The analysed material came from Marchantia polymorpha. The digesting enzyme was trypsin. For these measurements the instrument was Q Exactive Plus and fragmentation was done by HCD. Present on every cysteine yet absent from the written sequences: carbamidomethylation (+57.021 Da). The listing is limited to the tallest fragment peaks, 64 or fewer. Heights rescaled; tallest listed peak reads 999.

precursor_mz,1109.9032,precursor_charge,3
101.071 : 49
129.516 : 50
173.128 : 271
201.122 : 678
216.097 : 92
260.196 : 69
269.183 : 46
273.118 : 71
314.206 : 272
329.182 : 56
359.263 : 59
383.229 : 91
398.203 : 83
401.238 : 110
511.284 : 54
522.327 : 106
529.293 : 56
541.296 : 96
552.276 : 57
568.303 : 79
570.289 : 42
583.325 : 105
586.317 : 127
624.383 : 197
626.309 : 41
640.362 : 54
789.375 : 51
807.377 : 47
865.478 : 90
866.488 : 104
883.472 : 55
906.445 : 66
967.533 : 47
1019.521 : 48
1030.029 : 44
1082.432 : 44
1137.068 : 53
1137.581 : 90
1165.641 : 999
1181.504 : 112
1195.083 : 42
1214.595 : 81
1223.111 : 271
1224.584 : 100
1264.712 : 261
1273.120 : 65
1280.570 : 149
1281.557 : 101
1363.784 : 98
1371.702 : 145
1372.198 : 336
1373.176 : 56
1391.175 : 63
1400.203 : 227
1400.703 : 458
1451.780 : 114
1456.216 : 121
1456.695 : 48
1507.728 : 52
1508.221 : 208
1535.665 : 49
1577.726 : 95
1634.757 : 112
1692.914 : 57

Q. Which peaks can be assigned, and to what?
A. {"260.20": "y2", "359.26": "y3", "522.33": "y4", "866.49": "y8", "967.53": "y9", "1165.64": "y11", "583.33": "y11²⁺", "1264.71": "y12", "1363.78": "y13", "1692.91": "y16", "1030.03": "y20²⁺", "1137.07": "y22²⁺", "1223.11": "y24²⁺", "1371.70": "y27²⁺", "1400.20": "y28²⁺", "1507.73": "y30²⁺", "201.12": "b2", "314.21": "b3", "401.24": "b4", "529.29": "b5", "586.32": "b6", "883.47": "b9", "1214.60": "y24-NH3²⁺", "1391.18": "y28-H2O²⁺", "383.23": "b4-H2O", "511.28": "b5-H2O", "568.30": "b6-H2O", "865.48": "b9-H2O", "1137.58": "b12-NH3", "173.13": "a2", "216.10": "internal SQ", "273.12": "internal SQG", "329.18": "internal ISQ", "101.07": "Imm-Q", "1372.20": "y27²⁺ M+1", "1400.70": "y28²⁺ M+1"}

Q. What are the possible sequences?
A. SLISQGPTVGDVDGDGHTDIVVPTTSGSIYVLK (confidence 0.99)

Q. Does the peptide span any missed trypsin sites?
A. No.

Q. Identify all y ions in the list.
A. y2, y3, y4, y8, y9, y11, y12, y13, y16, y20, y22, y24, y27, y28 and y30.